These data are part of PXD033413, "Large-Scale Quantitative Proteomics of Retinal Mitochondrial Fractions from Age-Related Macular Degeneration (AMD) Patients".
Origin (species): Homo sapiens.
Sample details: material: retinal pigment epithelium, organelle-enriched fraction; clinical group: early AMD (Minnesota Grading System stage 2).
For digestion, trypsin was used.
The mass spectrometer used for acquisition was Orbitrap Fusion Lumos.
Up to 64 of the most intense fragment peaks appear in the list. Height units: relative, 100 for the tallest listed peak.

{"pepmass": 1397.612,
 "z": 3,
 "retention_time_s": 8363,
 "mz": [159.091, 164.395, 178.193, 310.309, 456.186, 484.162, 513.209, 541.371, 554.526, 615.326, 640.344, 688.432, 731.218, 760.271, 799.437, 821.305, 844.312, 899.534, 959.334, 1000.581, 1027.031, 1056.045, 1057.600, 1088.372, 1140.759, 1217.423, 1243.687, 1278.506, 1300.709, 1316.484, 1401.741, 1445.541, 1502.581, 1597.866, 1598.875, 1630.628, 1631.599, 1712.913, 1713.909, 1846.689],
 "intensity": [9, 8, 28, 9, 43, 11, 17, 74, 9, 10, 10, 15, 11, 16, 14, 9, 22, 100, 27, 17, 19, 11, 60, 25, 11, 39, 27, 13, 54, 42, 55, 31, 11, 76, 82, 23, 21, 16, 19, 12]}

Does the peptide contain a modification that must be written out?
Yes, it bears carbamidomethylation on C2, carbamidomethylation on C6 and carbamidomethylation on C17.

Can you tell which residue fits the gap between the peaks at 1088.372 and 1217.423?
The peaks are 129.051 apart, matching glutamate (E) with residue mass 129.043.

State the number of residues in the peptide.
Number of residues: 38.

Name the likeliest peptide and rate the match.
{"GC[+57.0215]HESC[+57.0215]LDEEVEGQGFC[+57.0215]SGPGWDPVTGWGTPNFPALLK": "99%"}

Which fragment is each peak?
541.371 is y5, 688.432 is y6, 899.534 is y8, 1000.581 is y9, 1057.600 is y10, 1243.687 is y11, 1300.709 is y12, 1401.741 is y13, 1597.866 is y15, 799.437 is y15++, 1712.913 is y16, 1027.031 is y19++, 484.162 is b4, 731.218 is b6, 844.312 is b7, 959.334 is b8, 1088.372 is b9, 1217.423 is b10, 1316.484 is b11, 1445.541 is b12, 1502.581 is b13, 1630.628 is b14, 456.186 is PGWD internal, 640.344 is PNFPAL internal, 159.091 is immonium W, 1598.875 is y15 isotope, 1713.909 is y16 isotope